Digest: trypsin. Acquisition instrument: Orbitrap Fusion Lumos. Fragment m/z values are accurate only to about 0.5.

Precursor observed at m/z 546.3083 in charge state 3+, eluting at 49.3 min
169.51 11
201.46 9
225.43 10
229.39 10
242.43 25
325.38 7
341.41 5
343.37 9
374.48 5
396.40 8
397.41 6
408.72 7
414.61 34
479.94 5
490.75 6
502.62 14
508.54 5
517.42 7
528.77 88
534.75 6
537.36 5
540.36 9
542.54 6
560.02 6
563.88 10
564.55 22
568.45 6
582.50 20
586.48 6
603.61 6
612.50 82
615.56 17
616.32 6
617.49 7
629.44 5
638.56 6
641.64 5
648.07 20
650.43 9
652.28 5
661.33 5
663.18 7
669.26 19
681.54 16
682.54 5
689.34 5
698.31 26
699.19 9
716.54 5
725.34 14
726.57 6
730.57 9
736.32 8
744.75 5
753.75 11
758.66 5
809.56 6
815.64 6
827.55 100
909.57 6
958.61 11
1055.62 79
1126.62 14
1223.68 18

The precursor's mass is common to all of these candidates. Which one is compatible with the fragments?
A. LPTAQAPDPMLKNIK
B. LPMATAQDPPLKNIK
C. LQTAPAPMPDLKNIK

Selected: C, LQTAPAPMPDLKNIK. Count the b and y ions that match: 12 for A, 7 for B and 20 for C.

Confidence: near certain
Labelled peaks:
y3: 374.48
y4: 502.62
y5: 615.56
y6: 730.57
y7: 827.55
y7^2+: 414.61
y8: 958.61
y8^2+: 479.94
y9: 1055.62
y9^2+: 528.77
y10: 1126.62
y10^2+: 563.88
y11: 1223.68
y11^2+: 612.50
y12^2+: 648.07
y13^2+: 698.31
b3: 343.37
b6: 582.50
b11^2+: 568.45
y7-H2O: 809.56
y14-H2O^2+: 753.75
b3-H2O: 325.38
b4-H2O: 396.40
b2 or y2-H2O: 242.43